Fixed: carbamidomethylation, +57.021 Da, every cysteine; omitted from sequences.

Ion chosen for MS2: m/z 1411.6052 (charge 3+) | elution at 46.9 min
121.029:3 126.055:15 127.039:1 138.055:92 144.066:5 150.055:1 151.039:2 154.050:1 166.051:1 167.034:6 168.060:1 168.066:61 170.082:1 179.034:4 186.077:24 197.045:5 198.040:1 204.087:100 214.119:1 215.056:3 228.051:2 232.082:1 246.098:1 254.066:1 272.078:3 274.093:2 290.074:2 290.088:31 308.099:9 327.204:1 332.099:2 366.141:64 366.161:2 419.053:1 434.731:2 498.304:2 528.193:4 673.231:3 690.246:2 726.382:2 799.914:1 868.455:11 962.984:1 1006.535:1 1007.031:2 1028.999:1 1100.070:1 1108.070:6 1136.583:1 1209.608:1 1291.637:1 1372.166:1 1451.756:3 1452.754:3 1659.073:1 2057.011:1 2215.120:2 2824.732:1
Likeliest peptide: VNLSFPSAQSLPASDTHLK carrying about 2221 Da of N-glycan of unsettled composition (prob. 0.90)
Precursor neutral mass: 4231.794 Da
Peak labels:
121.029 3 unknown
126.055 15 unknown
127.039 1 unknown
138.055 92 ox HexNAc fragment
144.066 5 ox HexNAc fragment
150.055 1 unknown
151.039 2 unknown
154.050 1 unknown
166.051 1 unknown
167.034 6 unknown
168.060 1 unknown
168.066 61 ox HexNAc-2H2O
170.082 1 unknown
179.034 4 unknown
186.077 24 ox HexNAc-H2O
197.045 5 unknown
198.040 1 unknown
204.087 100 ox HexNAc
214.119 1 b2
215.056 3 unknown
228.051 2 unknown
232.082 1 unknown
246.098 1 unknown
254.066 1 unknown
272.078 3 unknown
274.093 2 unknown
290.074 2 unknown
290.088 31 ox NeuGc-H2O
308.099 9 ox NeuGc
327.204 1 b3
332.099 2 unknown
366.141 64 ox HexHexNAc
366.161 2 unknown
419.053 1 unknown
434.731 2 y8++
498.304 2 y4
528.193 4 ox Hex2HexNAc
673.231 3 unknown
690.246 2 unknown
726.382 2 y14++
799.914 1 y15++
868.455 11 y8
962.984 1 unknown
1006.535 1 Y0++
1007.031 2 Y0++ 13C
1028.999 1 unknown
1100.070 1 unknown
1108.070 6 Y1++
1136.583 1 unknown
1209.608 1 Y2++
1291.637 1 unknown
1372.166 1 unknown
1451.756 3 y14
1452.754 3 y14 13C
1659.073 1 unknown
2057.011 1 unknown
2215.120 2 Y1
2824.732 1 unknown

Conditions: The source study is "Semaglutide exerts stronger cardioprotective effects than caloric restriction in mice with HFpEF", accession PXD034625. Taxon: Mus musculus. The sample: material: blood plasma. Cleavage enzyme: trypsin. Fragmentation method: HCD.